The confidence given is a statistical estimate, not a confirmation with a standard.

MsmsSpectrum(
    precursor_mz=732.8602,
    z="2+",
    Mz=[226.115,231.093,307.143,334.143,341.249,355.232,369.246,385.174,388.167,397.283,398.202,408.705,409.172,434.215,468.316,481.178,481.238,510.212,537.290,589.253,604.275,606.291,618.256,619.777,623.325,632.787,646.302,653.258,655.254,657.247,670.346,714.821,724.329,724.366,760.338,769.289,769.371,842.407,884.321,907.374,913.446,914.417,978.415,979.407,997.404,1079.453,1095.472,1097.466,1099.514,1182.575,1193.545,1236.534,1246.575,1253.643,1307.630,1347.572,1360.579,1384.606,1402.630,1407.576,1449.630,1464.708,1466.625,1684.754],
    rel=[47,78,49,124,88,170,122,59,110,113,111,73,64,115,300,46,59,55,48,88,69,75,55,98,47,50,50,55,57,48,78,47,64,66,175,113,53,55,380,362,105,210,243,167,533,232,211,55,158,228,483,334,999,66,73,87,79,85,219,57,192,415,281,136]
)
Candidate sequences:
1. IAALVIDNGSGM[Oxidation]C[Carbamidomethyl]K [90%]
Formula: C60H105N17O21S2; Theoretical neutral mass: 1463.7112 Da; Intensity explained: 27%; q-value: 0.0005; Neutral mass: 1463.706 Da
Assignments: y9 997.404, precursor 1464.708, y8 884.321, b5 468.316, y10-NH3 1079.453, int AALV 355.232, y9-H2O 979.407, b4 369.246, y7 769.289, y6 655.254, y2 307.143

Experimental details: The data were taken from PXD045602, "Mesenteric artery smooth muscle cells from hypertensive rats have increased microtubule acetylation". This sample is of Rattus norvegicus origin. Recorded for this sample: material: mesenteric artery; extract: anti-acetylated tubulin immunoprecipitation, trypsin and Glu-C digest. Enzymatic digestion was performed using trypsin. MS used: timsTOF Pro. Charge deconvolution was applied to those fragments whose charge was readable.